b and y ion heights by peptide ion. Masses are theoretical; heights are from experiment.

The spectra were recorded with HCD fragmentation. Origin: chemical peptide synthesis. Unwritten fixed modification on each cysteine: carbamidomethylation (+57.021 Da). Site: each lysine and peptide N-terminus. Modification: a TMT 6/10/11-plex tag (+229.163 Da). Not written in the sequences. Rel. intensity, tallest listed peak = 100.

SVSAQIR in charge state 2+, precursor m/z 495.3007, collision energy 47
175.12 100 y1
288.20 10 y2
317.20 23 b1
416.27 24 b2
487.30 6 y4
503.30 57 b3
574.33 47 y5
673.40 6 y6
702.40 26 b5

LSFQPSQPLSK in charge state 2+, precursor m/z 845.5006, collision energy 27
343.25 33 b1
376.28 22 y1
430.29 22 b2
463.31 11 y2
577.35 22 b3
673.44 56 y4
705.41 100 b4
985.59 78 y7
1017.56 33 b7
1347.75 11 y10

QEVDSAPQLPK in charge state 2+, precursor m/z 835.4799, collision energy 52
358.23 100 b1
376.28 39 y1
473.33 56 y2
487.27 93 b2
586.34 16 b3
586.41 1 y3
701.37 83 b4
788.40 24 b5
859.44 5 b6